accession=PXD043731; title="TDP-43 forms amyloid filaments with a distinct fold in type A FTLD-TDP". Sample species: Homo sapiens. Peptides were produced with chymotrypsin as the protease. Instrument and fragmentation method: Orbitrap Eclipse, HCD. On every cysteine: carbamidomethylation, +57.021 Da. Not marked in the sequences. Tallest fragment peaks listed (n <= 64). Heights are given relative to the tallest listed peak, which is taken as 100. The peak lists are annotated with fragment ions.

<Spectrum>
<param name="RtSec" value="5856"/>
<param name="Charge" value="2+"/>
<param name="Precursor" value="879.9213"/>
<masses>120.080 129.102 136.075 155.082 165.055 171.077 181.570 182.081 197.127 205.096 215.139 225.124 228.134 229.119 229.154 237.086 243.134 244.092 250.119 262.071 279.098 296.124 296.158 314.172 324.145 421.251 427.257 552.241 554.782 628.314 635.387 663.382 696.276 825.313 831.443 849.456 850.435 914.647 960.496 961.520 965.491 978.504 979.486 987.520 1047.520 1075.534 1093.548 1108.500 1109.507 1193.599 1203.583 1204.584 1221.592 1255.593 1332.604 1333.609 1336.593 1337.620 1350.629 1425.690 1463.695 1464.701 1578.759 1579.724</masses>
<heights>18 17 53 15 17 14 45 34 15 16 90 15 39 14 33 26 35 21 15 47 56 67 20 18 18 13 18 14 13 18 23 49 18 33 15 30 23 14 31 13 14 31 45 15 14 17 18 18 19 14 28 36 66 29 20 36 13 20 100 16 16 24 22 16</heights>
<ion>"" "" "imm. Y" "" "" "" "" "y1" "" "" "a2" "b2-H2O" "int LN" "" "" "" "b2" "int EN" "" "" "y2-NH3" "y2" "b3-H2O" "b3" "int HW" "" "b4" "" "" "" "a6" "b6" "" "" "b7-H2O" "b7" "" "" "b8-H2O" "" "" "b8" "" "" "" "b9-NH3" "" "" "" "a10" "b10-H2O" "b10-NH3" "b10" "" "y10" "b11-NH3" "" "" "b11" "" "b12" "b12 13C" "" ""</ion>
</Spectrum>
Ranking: {"EIALVHWENEELNY": "99%"}
PTMs: none; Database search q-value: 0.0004; Species: Homo sapiens; Order taken from the database: E1-I2, V5-H6, N9-E10